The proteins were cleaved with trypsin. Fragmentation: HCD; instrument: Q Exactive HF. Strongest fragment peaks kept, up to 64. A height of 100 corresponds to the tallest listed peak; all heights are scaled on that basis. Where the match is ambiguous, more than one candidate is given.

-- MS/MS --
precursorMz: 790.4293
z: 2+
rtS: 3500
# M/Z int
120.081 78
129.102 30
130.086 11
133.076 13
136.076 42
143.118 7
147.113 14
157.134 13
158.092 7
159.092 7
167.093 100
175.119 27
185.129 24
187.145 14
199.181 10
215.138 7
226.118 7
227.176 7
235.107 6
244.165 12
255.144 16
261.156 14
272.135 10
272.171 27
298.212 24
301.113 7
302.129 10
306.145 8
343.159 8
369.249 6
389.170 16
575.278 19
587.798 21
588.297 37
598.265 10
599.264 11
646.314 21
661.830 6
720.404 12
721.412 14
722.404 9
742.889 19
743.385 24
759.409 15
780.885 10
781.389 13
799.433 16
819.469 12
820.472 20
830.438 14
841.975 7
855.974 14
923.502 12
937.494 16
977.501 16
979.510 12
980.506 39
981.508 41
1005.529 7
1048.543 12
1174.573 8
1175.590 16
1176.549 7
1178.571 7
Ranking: {"ALLAYAFALAGD[+57.0215]QAK": "favoured"}
Measured neutral mass: 1578.844 Da
Ions assigned:
120.081	immonium F
129.102	y1-H2O
130.086	y1-NH3
136.076	immonium Y
147.113	y1
157.134	a2
185.129	b2
298.212	b3
301.113	int. AGD[+57.0215]
306.145	int. AYA
369.249	b4
575.278	y5
646.314	y6
759.409	y7
830.438	y8
977.501	y9
1048.543	y10